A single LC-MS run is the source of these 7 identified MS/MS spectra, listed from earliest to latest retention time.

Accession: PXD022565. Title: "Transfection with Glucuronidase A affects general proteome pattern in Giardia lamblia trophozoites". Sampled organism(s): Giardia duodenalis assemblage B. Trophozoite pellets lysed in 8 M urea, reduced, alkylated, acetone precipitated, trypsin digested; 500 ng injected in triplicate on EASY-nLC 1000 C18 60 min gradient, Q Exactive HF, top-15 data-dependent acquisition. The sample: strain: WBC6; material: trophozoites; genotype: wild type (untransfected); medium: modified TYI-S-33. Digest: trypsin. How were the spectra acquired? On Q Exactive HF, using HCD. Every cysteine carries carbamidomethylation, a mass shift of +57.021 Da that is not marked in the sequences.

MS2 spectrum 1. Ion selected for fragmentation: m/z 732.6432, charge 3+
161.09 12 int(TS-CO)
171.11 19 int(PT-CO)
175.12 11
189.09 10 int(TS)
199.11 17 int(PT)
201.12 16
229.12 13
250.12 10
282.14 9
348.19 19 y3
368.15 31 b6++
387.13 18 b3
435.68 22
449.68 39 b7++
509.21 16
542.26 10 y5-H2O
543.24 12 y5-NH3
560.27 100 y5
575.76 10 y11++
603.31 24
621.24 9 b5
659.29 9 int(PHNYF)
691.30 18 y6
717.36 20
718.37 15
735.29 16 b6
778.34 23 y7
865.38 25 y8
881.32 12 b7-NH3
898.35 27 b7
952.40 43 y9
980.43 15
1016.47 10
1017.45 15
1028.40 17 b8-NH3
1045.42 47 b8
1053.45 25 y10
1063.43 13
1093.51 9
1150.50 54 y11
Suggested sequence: CPEPHNYFPTSSSMPDNSK at M+1
Assignment confidence: 99%
Bonds covered: 12 of 18
Order not fixed by the main ion series: C1-E3, P4-H5, P15-D16, N17-K19

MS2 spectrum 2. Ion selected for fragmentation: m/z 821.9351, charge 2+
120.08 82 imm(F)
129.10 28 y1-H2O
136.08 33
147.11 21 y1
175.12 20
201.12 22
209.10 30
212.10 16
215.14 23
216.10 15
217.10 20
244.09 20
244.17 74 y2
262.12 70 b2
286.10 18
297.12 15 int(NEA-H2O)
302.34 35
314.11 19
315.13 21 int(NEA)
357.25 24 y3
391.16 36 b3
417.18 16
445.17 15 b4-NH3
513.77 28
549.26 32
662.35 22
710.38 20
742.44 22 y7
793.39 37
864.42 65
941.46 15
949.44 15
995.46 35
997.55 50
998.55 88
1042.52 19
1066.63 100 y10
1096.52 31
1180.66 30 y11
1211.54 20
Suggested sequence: FNEANPNIQSAVLPK at M+1
Assignment confidence: 99%
Bonds covered: 8 of 14
Order not fixed by the main ion series: F1-N2, P6-I8, Q9-V12

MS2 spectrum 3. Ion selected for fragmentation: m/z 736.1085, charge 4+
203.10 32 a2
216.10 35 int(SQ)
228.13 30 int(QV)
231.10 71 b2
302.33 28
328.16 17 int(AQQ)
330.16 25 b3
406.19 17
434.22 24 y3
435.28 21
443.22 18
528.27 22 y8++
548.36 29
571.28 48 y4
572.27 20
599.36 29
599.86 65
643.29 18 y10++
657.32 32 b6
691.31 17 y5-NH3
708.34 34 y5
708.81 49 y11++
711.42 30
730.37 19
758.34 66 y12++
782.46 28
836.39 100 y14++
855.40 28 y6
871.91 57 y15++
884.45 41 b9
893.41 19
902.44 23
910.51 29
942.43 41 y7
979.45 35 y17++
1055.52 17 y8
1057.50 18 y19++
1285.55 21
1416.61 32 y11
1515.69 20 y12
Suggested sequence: TEVAQQVAGVSQAGVVMDDLSFHHCVR at M+1
Assignment confidence: 99%
Bonds covered: 17 of 26
Order not fixed by the main ion series: T1-E2, A4-Q6, V7-A8, S11-Q12, G14-V15, C25-R27

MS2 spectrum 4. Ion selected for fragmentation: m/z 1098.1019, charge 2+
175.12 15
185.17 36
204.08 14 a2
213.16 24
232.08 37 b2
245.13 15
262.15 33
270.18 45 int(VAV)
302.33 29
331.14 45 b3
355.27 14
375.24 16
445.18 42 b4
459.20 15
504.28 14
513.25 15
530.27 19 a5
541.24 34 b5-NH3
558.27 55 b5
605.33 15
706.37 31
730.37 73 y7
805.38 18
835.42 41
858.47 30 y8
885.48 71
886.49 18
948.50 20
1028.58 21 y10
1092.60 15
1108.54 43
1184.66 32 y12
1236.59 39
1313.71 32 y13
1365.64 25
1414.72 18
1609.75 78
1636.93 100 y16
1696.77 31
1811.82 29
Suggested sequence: CAVNLPLIEGVAVKPLGNSDK at M+1
Assignment confidence: 90%
Bonds covered: 9 of 20
Order not fixed by the main ion series: C1-A2, P6-I8, G10-V11, A12-V13, P15-K21

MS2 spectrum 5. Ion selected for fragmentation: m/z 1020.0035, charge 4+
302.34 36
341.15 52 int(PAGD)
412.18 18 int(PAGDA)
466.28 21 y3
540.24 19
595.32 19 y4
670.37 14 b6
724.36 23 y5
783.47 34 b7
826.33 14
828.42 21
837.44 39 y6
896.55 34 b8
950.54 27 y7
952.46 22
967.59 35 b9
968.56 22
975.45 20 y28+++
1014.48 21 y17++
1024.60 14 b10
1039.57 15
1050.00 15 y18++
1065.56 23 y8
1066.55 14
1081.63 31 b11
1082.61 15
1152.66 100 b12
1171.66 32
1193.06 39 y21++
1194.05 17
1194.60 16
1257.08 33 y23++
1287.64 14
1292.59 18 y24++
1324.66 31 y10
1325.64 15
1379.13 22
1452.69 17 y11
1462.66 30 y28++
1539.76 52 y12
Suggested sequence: VKELEALLAGGAPAGDAGAGNDASSTNVSQMQDILEEYKR at M+1
Assignment confidence: 99%
Bonds covered: 21 of 39
Order not fixed by the main ion series: V1-A6, P13-D16, G18-A19, G20-D22, S24-V28, M31-Q32, Y38-R40

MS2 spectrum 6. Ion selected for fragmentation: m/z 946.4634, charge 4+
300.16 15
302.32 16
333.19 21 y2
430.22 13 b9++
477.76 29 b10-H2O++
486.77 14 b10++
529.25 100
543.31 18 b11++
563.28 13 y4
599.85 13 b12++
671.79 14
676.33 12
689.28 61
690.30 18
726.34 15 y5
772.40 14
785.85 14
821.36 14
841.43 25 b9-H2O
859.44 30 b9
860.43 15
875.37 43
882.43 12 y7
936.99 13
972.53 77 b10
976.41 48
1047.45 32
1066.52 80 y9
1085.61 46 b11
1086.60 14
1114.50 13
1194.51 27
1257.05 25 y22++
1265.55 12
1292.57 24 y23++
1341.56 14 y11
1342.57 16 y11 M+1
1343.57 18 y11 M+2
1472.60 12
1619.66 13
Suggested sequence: GGTRPFGVSIILAGNDLNGSHVFMCDPSGVYTEWK at M+1
Assignment confidence: 85%
Bonds covered: 11 of 34
Order not fixed by the main ion series: G1-S9, G14-M24, C25-D26, P27-S28, G29-V30, T32-E33, W34-K35

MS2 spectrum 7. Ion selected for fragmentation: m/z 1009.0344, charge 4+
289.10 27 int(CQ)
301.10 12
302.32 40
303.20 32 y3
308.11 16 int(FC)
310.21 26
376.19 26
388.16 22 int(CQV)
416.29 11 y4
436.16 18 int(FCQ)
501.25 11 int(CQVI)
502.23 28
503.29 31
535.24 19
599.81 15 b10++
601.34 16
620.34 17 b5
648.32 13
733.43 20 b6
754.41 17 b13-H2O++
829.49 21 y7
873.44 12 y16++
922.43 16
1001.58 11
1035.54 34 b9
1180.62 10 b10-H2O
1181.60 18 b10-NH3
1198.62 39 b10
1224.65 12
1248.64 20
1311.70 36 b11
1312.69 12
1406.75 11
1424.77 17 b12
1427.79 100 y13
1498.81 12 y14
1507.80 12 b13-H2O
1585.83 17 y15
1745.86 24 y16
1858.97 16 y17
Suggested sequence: LQQHILSNTYILTLFCQVICSAPSTEAIHYLIVGK at M+2
Assignment confidence: 90%
Bonds covered: 14 of 34
Order not fixed by the main ion series: L1-I5, S7-T9, T13-V18, P23-I28, H29-L31, V33-K35